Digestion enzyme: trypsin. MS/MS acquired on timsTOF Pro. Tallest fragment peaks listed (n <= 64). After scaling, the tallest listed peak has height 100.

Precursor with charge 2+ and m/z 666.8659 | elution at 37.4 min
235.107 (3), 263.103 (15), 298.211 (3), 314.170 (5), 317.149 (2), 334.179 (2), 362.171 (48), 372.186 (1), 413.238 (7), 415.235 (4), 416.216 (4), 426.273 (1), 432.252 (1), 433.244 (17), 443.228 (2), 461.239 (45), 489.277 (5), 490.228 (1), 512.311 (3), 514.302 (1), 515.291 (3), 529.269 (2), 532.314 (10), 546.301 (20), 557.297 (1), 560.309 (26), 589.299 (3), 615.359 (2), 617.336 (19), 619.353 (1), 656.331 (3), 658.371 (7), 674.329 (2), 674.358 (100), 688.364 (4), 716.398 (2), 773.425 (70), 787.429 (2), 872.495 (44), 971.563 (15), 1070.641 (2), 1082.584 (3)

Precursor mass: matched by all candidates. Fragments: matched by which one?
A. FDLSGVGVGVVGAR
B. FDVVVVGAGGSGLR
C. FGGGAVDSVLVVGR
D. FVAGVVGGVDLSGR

Choose B, FDVVVVGAGGSGLR. Tally of matched b and y ions: 2 for A, 15 for B, 0 for C and 1 for D.

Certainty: 0.99
Matched peaks: 235.107 a2; 263.103 b2; 298.211 int VVV; 314.170 int DVV; 334.179 a3; 362.171 b3; 413.238 int DVVV; 432.252 y4; 433.244 a4; 443.228 b4-H2O; 461.239 b4; 489.277 y5; 529.269 y6-NH3; 532.314 a5; 546.301 y6; 560.309 b5; 617.336 y7; 674.358 y8; 716.398 b7; 773.425 y9; 787.429 b8; 872.495 y10; 971.563 y11; 1070.641 y12